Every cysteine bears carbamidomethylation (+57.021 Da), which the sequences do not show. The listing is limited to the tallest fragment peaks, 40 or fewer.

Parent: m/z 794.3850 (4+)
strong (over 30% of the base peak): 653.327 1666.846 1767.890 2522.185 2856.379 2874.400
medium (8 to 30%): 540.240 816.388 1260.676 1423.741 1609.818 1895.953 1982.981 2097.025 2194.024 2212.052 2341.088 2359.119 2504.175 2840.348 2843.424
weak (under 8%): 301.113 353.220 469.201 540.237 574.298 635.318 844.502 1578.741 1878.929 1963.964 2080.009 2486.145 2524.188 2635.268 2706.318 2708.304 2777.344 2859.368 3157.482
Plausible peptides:
1. GGGEPAAIYFDNSQTGWYLGMDKDGQLKR (99%)
PTMs: none
Monoisotopic mass: 3173.4876 Da
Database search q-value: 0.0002
Precursor neutral mass: 3173.511 Da
Order not fixed by the main ion series: G1-E4, G20-D22, K23-R29
Peak labels: 844.502 -> y7, 574.298 -> y10²⁺, 1260.676 -> y11, 1423.741 -> y12, 1609.818 -> y13, 1666.846 -> y14, 1767.890 -> y15, 1895.953 -> y16, 1982.981 -> y17, 2097.025 -> y18, 2212.052 -> y19, 2359.119 -> y20, 2522.185 -> y21, 2635.268 -> y22, 2706.318 -> y23, 2777.344 -> y24, 2874.400 -> y25, 301.113 -> b4, 469.201 -> b6, 540.240 -> b7, 653.327 -> b8, 816.388 -> b9, 1878.929 -> y16-NH3, 2080.009 -> y18-NH3, 2194.024 -> y19-H2O, 2504.175 -> y21-H2O, 2856.379 -> y25-H2O, 635.318 -> b8-H2O, 353.220 -> internal PAAI

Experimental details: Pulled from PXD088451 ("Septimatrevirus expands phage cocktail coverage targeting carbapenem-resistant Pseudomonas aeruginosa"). Digest: trypsin. Source instrument: timsTOF HT.